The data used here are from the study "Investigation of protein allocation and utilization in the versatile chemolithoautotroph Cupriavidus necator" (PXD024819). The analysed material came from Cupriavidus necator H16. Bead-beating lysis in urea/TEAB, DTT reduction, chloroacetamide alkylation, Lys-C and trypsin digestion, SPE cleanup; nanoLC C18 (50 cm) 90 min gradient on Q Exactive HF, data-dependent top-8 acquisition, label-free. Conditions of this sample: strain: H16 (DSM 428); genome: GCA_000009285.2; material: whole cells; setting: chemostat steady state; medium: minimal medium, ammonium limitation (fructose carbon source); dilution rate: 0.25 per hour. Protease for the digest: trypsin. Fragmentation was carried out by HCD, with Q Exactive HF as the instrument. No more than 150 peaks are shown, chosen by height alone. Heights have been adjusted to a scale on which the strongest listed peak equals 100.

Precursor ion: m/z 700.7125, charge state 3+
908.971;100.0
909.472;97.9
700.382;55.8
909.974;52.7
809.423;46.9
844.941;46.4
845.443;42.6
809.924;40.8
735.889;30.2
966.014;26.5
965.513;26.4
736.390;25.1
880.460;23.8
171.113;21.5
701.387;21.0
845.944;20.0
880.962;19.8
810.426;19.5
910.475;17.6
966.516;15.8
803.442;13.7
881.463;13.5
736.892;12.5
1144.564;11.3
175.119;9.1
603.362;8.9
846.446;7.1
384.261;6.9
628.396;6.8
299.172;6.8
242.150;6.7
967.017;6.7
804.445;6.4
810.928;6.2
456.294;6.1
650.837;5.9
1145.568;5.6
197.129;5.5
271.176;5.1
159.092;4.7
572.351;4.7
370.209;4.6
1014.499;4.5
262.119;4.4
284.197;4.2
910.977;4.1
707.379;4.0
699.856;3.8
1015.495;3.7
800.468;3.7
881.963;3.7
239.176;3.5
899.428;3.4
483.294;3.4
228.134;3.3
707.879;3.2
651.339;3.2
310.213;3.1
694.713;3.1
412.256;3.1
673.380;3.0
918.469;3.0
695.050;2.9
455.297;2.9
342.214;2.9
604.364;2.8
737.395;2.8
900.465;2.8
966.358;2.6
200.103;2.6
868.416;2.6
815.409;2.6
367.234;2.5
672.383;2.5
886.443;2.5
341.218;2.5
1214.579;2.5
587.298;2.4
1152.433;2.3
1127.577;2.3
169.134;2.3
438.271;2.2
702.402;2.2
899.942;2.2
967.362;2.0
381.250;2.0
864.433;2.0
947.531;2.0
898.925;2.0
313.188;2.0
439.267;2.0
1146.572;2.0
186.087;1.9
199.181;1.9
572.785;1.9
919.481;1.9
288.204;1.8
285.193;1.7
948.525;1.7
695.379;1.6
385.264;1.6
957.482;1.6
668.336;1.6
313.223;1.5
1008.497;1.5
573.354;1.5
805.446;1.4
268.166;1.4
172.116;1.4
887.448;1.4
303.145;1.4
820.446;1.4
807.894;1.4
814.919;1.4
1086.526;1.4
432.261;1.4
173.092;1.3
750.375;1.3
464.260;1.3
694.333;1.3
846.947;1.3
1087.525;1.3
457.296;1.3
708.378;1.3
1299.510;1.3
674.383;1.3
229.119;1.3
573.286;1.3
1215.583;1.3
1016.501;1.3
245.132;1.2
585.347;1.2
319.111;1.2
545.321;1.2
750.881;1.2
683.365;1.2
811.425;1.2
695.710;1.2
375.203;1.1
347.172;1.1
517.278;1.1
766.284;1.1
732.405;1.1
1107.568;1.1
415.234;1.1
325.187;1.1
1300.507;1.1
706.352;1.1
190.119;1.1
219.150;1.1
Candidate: GLLGAAFGLRPEDAEFPALR
Chance of being right: 99%
Chemical formula: C96H150N26O27
Theoretical neutral mass: 2099.1164 Da
Precursor error: -0.3 ppm
Intensity explained: 78%
Backbone bonds with an ion: 16 of 19
Observed mass: 2099.116 Da
Fragment matches: 171.11 (b2); 172.12 (b2 isotope); 175.12 (y1); 200.10 (int(GAA)); 242.15 (int(LGA)); 271.18 (y2-NH3); 284.20 (b3); 288.20 (y2); 313.19 (int(LGAA)); 313.22 (a4); 341.22 (b4); 342.21 (y3-NH3); 347.17 (int(GAAF)); 384.26 (a5); 385.26 (a5 isotope); 412.26 (b5); 439.27 (y4-NH3); 455.30 (a6); 456.29 (y4); 457.30 (y4 isotope); 483.29 (b6); 572.79 (y10^2); 573.29 (y10^2 isotope); 603.36 (y5); 604.36 (y5 isotope); 650.84 (y11^2); 651.34 (y11^2 isotope); 694.71 (parent-H2O^3); 695.05 (parent-H2O^3 isotope); 695.38 (parent-H2O^3 2nd isotope); 695.71 (parent-H2O^3 3rd isotope); 707.38 (y12^2); 707.88 (y12^2 isotope); 708.38 (y12^2 2nd isotope); 732.41 (y6); 735.89 (y13^2); 736.39 (y13^2 isotope); 736.89 (y13^2 2nd isotope); 737.40 (y13^2 3rd isotope); 800.47 (b9); 803.44 (y7); 804.45 (y7 isotope); 805.45 (y7 2nd isotope); 809.42 (y14^2); 809.92 (y14^2 isotope); 810.43 (y14^2 2nd isotope); 810.93 (y14^2 3rd isotope); 844.94 (y15^2); 845.44 (y15^2 isotope); 845.94 (y15^2 2nd isotope); 846.45 (y15^2 3rd isotope); 880.46 (y16^2); 880.96 (y16^2 isotope); 881.46 (y16^2 2nd isotope); 881.96 (y16^2 3rd isotope); 900.47 (y8-H2O); 908.97 (y17^2); 909.47 (y17^2 isotope); 909.97 (y17^2 2nd isotope); 910.48 (y17^2 3rd isotope); 918.47 (y8); 919.48 (y8 isotope); 965.51 (y18^2); 966.01 (y18^2 isotope); 966.52 (y18^2 2nd isotope); 967.02 (y18^2 3rd isotope); 1144.56 (y10); 1145.57 (y10 isotope); 1146.57 (y10 2nd isotope)